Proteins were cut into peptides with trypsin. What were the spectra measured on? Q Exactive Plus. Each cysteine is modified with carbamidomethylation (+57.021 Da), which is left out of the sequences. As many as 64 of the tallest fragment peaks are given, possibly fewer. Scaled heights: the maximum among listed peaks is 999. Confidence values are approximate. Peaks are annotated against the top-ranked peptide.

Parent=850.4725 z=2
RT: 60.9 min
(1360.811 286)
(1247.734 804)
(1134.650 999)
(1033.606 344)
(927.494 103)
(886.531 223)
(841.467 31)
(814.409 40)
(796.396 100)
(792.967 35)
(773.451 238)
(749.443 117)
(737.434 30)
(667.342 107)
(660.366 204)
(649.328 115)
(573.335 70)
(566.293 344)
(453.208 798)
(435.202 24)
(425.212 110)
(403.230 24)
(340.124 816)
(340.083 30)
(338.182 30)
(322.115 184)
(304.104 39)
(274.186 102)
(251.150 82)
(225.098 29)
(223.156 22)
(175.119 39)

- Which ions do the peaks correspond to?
  - y1, 175.119
- y2, 274.186
- y3, 403.230
- y5, 573.335
- y6, 660.366
- y7, 773.451
- y8, 886.531
- y9, 1033.606
- y10, 1134.650
- y11, 1247.734
- y12, 1360.811
- y13^2, 749.443
- b3, 340.124
- b4, 453.208
- b5, 566.293
- b6, 667.342
- b7, 814.409
- b8, 927.494
- b3-H2O, 322.115
- b4-H2O, 435.202
- b6-H2O, 649.328
- b7-H2O, 796.396
- a4, 425.212
- precursor-H2O^2, 841.467
- internal HL-CO, 223.156
- internal SH, 225.098
- internal HL, 251.150
- internal SHL, 338.182

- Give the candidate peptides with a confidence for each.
  1) DSHLITFLLSGIEVR [99%]

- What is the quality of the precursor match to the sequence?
  theoretical_mz=850.4725; error=0.0 ppm.

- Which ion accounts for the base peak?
  m/z 1134.650 is labelled y10, which refers to the last 10 residues (TFLLSGIEVR), charge 1+.